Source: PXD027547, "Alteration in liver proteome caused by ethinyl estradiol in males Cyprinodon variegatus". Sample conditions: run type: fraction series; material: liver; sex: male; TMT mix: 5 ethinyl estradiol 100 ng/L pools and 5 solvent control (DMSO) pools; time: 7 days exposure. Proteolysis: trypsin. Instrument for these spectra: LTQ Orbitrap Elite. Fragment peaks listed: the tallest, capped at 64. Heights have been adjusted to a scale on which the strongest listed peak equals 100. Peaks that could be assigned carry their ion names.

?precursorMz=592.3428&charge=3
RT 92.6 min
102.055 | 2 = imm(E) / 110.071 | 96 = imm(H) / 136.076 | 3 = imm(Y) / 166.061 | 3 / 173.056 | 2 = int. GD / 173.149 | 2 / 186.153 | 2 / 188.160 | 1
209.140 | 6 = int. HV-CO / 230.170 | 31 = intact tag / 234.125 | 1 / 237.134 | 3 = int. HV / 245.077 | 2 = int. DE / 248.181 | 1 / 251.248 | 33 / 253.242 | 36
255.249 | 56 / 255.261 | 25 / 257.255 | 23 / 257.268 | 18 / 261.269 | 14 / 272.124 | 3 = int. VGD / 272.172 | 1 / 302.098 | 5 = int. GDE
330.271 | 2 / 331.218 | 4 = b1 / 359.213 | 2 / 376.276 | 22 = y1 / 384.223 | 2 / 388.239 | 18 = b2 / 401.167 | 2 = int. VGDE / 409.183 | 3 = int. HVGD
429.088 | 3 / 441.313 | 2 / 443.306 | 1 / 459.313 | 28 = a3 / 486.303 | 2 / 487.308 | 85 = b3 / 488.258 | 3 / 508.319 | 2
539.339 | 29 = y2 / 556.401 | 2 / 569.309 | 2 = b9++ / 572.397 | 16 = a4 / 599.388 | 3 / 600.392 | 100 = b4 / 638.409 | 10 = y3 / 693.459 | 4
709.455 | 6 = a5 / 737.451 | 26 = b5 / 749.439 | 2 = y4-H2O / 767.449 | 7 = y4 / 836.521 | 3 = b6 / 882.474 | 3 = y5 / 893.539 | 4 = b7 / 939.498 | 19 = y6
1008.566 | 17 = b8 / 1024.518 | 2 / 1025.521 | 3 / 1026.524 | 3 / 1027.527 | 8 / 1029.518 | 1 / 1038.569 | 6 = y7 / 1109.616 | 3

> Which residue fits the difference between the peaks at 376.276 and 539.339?
The gap equals 163.063 and corresponds to tyrosine (Y), which has a residue mass of 163.063.

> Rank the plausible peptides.
1. [+229.1629]-TGVIHVGDEVYK[+229.1629] - firm

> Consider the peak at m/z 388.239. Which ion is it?
The peak at m/z 388.239 comes from b2, that is, the first 2 residues (TG), charge 1+.

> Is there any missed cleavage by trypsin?
None present.

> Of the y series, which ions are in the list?
y1, y2, y3, y4, y5, y6 and y7.